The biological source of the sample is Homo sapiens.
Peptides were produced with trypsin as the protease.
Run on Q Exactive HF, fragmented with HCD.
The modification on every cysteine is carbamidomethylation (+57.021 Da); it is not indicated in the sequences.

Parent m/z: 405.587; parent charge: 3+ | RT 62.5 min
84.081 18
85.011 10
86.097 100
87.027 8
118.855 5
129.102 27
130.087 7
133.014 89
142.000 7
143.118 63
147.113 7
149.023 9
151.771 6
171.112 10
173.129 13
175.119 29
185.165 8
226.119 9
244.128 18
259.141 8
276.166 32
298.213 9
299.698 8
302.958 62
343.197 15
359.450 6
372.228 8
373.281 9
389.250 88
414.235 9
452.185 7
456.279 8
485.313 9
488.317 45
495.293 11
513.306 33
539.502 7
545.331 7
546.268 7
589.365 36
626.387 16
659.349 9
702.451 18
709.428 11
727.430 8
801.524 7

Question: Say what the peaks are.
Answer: [(84.081, "imm(K-NH3)"), (86.097, "imm(L/I)"), (143.118, "a2"), (171.112, "b2"), (175.119, "y1"), (244.128, "int. DK"), (259.141, "y2-NH3"), (276.166, "y2"), (343.197, "int. DKV"), (372.228, "y3-NH3"), (389.250, "y3"), (414.235, "b4"), (456.279, "int. LDKV"), (488.317, "y4"), (495.293, "b5-H2O"), (513.306, "b5"), (589.365, "y5"), (626.387, "b6"), (702.451, "y6"), (709.428, "b7-H2O"), (727.430, "b7"), (801.524, "y7")]

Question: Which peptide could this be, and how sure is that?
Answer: GLDKVITVLTR
Est. probability: 99%
Also possible: none

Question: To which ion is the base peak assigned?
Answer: m/z 86.097 is due to imm(L/I), that is, the immonium ion of leucine or isoleucine.

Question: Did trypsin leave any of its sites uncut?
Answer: Yes: after K4 (1 in all).